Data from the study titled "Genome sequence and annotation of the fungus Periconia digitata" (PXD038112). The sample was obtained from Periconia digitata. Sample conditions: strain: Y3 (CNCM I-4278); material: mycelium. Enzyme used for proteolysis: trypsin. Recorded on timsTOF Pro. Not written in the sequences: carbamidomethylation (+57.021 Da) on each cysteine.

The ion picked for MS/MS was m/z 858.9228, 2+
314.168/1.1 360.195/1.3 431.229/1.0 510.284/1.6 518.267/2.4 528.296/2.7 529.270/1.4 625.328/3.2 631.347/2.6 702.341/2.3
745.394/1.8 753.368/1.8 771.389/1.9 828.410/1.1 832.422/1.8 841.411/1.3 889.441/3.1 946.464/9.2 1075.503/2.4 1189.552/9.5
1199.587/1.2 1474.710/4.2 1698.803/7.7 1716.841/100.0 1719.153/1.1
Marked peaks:
mz,ion
360.195,y3+ +GQR
431.229,y4+ +A
518.267,y5+ +S
631.347,y6+ +L
745.394,y7+ +N
832.422,y8+ +S
889.441,y9+ +G
946.464,y10+ +G
1075.503,y11+ +E
1189.552,y12+ +N
702.341,y14++ +TI
1474.710,y15+ +A
314.168,b3+ +LEA
528.296,b5+ +TI
771.389,b7+ +NE
828.410,b8+ +G
1199.587,b12+
510.284,b5-H2O+
753.368,b7-H2O+
1716.841,p+
Call: LEATINEGGSNLSAGQR - 0.99
Modifications: none
Chemical formula: C69H117N23O28
Intensity explained: 91%
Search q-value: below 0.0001
Protein match: Multidrug resistance-associated protein 1 (PDIGIT_LOCUS6457, A0A9W4UDL6)
Location: 1412-1428
Protein's organism: Periconia digitata
Precursor neutral mass: 1715.831 Da
Order taken from the database: L1-E2, T4-I5, G15-R17